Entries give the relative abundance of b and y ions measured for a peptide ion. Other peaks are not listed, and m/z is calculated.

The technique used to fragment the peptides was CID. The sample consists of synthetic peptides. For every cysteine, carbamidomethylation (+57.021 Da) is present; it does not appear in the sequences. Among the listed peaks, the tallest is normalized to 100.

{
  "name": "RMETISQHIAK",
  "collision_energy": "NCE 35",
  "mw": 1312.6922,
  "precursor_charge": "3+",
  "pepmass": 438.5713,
  "Mz": [342.195, 417.191, 468.293, 492.240, 518.239, 548.782, 584.301, 631.323, 683.383],
  "intensity": [20, 40, 10, 20, 100, 20, 30, 10, 40],
  "ion": ["y6++", "b3+", "y4+", "b8++", "b4+", "b9++", "b10++", "b5+", "y6+"]
}

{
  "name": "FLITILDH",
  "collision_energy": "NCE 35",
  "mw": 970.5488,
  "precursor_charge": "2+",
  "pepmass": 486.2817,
  "Mz": [156.077, 261.160, 271.104, 356.205, 374.244, 384.188, 412.747, 475.292, 497.272, 588.376, 598.320, 701.460, 711.404, 824.488],
  "intensity": [1, 54, 3, 4, 16, 17, 1, 6, 10, 4, 50, 2, 100, 3],
  "ion": ["y1+", "b2+", "y2+", "y6++", "b3+", "y3+", "y7++", "b4+", "y4+", "b5+", "y5+", "b6+", "y6+", "y7+"]
}

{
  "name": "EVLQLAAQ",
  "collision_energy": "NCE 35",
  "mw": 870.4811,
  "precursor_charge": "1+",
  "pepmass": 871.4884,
  "Mz": [342.202, 402.235, 470.261, 530.293, 583.345, 643.377, 654.382, 725.419],
  "intensity": [3, 5, 4, 8, 29, 11, 55, 100],
  "ion": ["b3+", "y4+", "b4+", "y5+", "b5+", "y6+", "b6+", "b7+"]
}

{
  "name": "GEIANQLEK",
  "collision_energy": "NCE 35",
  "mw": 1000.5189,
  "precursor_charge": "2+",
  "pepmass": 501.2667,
  "Mz": [147.113, 187.071, 276.155, 300.155, 371.193, 389.239, 408.235, 472.756, 485.235, 517.298, 613.294, 631.341, 702.378, 726.378, 815.462, 855.421],
  "intensity": [4, 18, 13, 30, 28, 9, 80, 2, 4, 7, 6, 63, 100, 8, 56, 25],
  "ion": ["y1+", "b2+", "y2+", "b3+", "b4+", "y3+", "y7++", "y8++", "b5+", "y4+", "b6+", "y5+", "y6+", "b7+", "y7+", "b8+"]
}

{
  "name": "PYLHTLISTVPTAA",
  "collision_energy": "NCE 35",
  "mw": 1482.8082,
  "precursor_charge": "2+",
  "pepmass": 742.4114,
  "Mz": [262.140, 359.193, 374.207, 458.261, 511.266, 555.811, 559.309, 563.319, 612.314, 646.341, 662.369, 693.885, 697.888, 725.398, 759.425, 838.482, 872.509, 925.514, 973.556, 1026.562, 1110.615, 1125.630, 1222.683, 1223.699],
  "intensity": [2, 78, 2, 8, 3, 3, 4, 3, 10, 22, 28, 10, 72, 30, 5, 46, 6, 9, 2, 7, 3, 100, 1, 2],
  "ion": ["y3+", "y4+", "b3+", "y5+", "b4+", "y11++", "y6+", "b10++", "b5+", "y7+", "b12++", "y13++", "b13++", "b6+", "y8+", "b7+", "y9+", "b8+", "y10+", "b9+", "y11+", "b10+", "b11+", "y12+"]
}

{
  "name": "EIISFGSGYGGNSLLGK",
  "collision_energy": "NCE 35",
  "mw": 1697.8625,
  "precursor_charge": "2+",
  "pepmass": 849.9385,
  "Mz": [243.134, 317.218, 356.218, 430.302, 443.250, 483.256, 517.334, 526.772, 555.283, 590.318, 628.817, 631.377, 647.340, 672.333, 688.399, 728.875, 734.372, 745.420, 785.417, 791.393, 908.484, 954.457, 965.505, 1011.478, 1052.537, 1068.500, 1109.559, 1182.543, 1256.627, 1269.575, 1343.659, 1382.659, 1456.743, 1495.743, 1552.764],
  "intensity": [2, 13, 6, 5, 5, 1, 8, 2, 3, 5, 16, 6, 4, 14, 20, 53, 8, 71, 1, 5, 26, 13, 46, 6, 26, 3, 100, 4, 30, 4, 47, 11, 4, 21, 3],
  "ion": ["b2+", "y3+", "b3+", "y4+", "b4+", "y10++", "y5+", "y11++", "y12++", "b5+", "y13++", "y6+", "b6+", "y14++", "y7+", "y15++", "b7+", "y8+", "y16++", "b8+", "y9+", "b9+", "y10+", "b10+", "y11+", "b11+", "y12+", "b12+", "y13+", "b13+", "y14+", "b14+", "y15+", "b15+", "b16+"]
}

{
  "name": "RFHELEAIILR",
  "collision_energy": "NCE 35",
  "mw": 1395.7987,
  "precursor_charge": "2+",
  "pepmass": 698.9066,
  "Mz": [288.203, 304.177, 342.185, 401.287, 406.706, 414.271, 441.236, 442.225, 498.767, 514.371, 547.322, 555.309, 570.278, 585.408, 611.851, 620.856, 683.362, 714.451, 812.405, 827.535, 883.442, 956.578, 996.526, 1093.636, 1109.610, 1222.694, 1240.705],
  "intensity": [10, 9, 4, 14, 22, 3, 13, 76, 32, 7, 22, 16, 37, 100, 8, 13, 34, 9, 47, 57, 25, 24, 33, 38, 35, 38, 34],
  "ion": ["y2+", "b2+", "b5++", "y3+", "b6++", "y7++", "b3+", "b7++", "b8++", "y4+", "y9++", "b9++", "b4+", "y5+", "b10++", "y10++", "b5+", "y6+", "b6+", "y7+", "b7+", "y8+", "b8+", "y9+", "b9+", "b10+", "y10+"]
}

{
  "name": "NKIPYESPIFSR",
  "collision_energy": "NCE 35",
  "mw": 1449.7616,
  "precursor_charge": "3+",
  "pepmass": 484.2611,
  "Mz": [175.119, 227.145, 243.145, 261.655, 262.151, 308.676, 310.182, 353.698, 356.229, 373.198, 409.219, 416.714, 418.219, 453.282, 465.240, 499.751, 522.303, 548.277, 595.316, 604.819, 616.345, 619.356, 638.832, 668.867, 706.388, 745.388, 832.420, 835.431],
  "intensity": [1, 2, 10, 2, 5, 2, 100, 68, 16, 30, 26, 67, 4, 9, 43, 3, 27, 12, 14, 18, 8, 57, 3, 2, 24, 32, 37, 3],
  "ion": ["y1+", "b4++", "b2+", "y4++", "y2+", "b5++", "y5++", "y6++", "b3+", "b6++", "y3+", "b7++", "y7++", "b4+", "b8++", "y8++", "y4+", "y9++", "b10++", "y10++", "b5+", "y5+", "b11++", "y11++", "y6+", "b6+", "b7+", "y7+"]
}

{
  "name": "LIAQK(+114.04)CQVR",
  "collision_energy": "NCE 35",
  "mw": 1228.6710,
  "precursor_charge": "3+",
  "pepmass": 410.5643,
  "Mz": [175.119, 227.175, 274.187, 402.246, 402.711, 466.740, 502.259, 558.801, 562.277, 804.414],
  "intensity": [1, 10, 1, 1, 3, 3, 100, 13, 2, 1],
  "ion": ["y1+", "b2+", "y2+", "y3+", "y5++", "y6++", "y7++", "y8++", "y4+", "y5+"]
}

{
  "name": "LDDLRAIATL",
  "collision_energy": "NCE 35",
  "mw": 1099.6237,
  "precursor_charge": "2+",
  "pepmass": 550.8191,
  "Mz": [229.118, 233.150, 304.187, 344.145, 399.229, 417.271, 434.748, 436.764, 457.229, 485.272, 488.308, 494.277, 613.330, 644.409, 684.367, 757.493, 797.452, 868.489, 872.520, 969.536, 987.547],
  "intensity": [5, 34, 24, 7, 7, 4, 6, 5, 7, 72, 8, 8, 9, 7, 10, 8, 100, 79, 15, 25, 4],
  "ion": ["b2+", "y2+", "y3+", "b3+", "b7++", "y4+", "b8++", "y8++", "b4+", "b9++", "y5+", "y9++", "b5+", "y6+", "b6+", "y7+", "b7+", "b8+", "y8+", "b9+", "y9+"]
}

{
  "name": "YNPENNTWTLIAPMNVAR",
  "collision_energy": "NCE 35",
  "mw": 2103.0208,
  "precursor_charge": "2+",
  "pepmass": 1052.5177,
  "Mz": [459.267, 687.361, 732.295, 758.398, 833.342, 871.482, 913.965, 970.986, 984.566, 1019.422, 1085.614, 1120.469, 1233.553, 1271.693, 1346.638, 1372.741, 1417.675, 1486.783, 1600.826, 1929.916],
  "intensity": [2, 86, 2, 100, 2, 26, 78, 1, 16, 4, 24, 2, 7, 11, 21, 6, 19, 3, 4, 1],
  "ion": ["y4+", "y6+", "b6+", "y7+", "b7+", "y8+", "y16++", "y17++", "y9+", "b8+", "y10+", "b9+", "b10+", "y11+", "b11+", "y12+", "b12+", "y13+", "y14+", "b17+"]
}

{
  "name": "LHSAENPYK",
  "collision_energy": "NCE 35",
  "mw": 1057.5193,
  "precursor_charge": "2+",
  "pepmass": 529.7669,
  "Mz": [251.150, 338.182, 407.229, 473.225, 521.272, 538.262, 650.314, 652.305, 721.352, 808.384, 912.421],
  "intensity": [26, 3, 2, 22, 100, 2, 2, 2, 7, 58, 2],
  "ion": ["b2+", "b3+", "y3+", "y8++", "y4+", "b5+", "y5+", "b6+", "y6+", "y7+", "b8+"]
}

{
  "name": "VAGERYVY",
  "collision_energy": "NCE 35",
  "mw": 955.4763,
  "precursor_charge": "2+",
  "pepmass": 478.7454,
  "Mz": [171.113, 182.081, 228.134, 281.150, 338.674, 357.177, 365.182, 388.208, 393.693, 429.211, 444.213, 513.278, 600.314, 676.341, 729.357, 775.410, 786.378, 857.415],
  "intensity": [18, 46, 2, 5, 5, 2, 1, 29, 5, 4, 1, 4, 6, 15, 2, 100, 82, 14],
  "ion": ["b2+", "y1+", "b3+", "y2+", "b6++", "b4+", "y5++", "b7++", "y6++", "y7++", "y3+", "b5+", "y4+", "b6+", "y5+", "b7+", "y6+", "y7+"]
}